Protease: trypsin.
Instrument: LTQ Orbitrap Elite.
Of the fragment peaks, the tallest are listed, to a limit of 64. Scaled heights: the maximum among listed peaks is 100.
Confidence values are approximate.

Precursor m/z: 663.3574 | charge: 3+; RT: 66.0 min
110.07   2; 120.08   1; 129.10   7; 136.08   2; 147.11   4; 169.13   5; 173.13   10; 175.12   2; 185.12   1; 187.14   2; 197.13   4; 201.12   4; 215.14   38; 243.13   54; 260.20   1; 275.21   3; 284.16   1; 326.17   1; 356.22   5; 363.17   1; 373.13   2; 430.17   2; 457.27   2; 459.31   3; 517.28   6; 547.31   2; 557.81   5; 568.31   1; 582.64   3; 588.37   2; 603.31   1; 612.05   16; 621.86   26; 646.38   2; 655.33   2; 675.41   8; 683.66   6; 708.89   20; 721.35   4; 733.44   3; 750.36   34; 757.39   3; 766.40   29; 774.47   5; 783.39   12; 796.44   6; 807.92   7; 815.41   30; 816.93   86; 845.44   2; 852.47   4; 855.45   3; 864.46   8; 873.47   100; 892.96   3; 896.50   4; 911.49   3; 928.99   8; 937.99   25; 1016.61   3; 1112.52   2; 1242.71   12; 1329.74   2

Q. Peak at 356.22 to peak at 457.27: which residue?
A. The gap amounts to 101.05; the matching residue is threonine (T) at residue mass 101.05.

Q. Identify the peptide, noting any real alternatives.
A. LEITDSSPEK[+114.0429]VSEALKK, probability 0.90

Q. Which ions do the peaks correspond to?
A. 147.11: y1 | 275.21: y2 | 588.37: y5 | 675.41: y6 | 774.47: y7 | 1016.61: y8 | 1242.71: y10 | 621.86: y10²⁺ | 1329.74: y11 | 708.89: y12²⁺ | 766.40: y13²⁺ | 816.93: y14²⁺ | 873.47: y15²⁺ | 582.64: y15³⁺ | 937.99: y16²⁺ | 243.13: b2 | 356.22: b3 | 457.27: b4 | 129.10: y1-H2O | 757.39: y13-H2O²⁺ | 807.92: y14-H2O²⁺ | 864.46: y15-H2O²⁺ | 928.99: y16-H2O²⁺ | 215.14: a2 | 568.31: internal PEK[+114.0429]V